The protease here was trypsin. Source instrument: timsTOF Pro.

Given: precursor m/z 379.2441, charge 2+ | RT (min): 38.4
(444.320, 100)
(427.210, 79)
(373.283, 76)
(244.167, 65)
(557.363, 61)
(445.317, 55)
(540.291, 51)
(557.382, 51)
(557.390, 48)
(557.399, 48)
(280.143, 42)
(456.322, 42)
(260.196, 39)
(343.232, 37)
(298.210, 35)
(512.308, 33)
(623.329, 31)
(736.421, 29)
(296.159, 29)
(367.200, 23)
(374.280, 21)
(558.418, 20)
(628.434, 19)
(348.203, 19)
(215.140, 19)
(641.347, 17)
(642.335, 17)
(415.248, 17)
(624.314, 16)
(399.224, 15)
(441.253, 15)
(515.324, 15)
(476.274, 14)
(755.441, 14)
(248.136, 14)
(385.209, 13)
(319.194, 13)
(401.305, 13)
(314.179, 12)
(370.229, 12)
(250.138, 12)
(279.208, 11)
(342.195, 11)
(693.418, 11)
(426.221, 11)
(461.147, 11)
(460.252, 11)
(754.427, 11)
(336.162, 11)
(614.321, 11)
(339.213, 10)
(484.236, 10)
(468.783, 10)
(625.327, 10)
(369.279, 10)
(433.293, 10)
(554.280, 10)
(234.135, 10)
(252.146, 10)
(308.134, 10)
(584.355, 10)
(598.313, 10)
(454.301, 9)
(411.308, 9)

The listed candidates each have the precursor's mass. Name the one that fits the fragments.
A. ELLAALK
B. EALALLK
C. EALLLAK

Answer: B (EALALLK).

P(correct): 0.95
Peak labels:
260.20	y2 +LK
373.28	y3 +L
444.32	y4 +A
557.40	y5 +L
279.21	y5^2
628.43	y6 +A
385.21	b4
296.16	b3-H2O
367.20	b4-H2O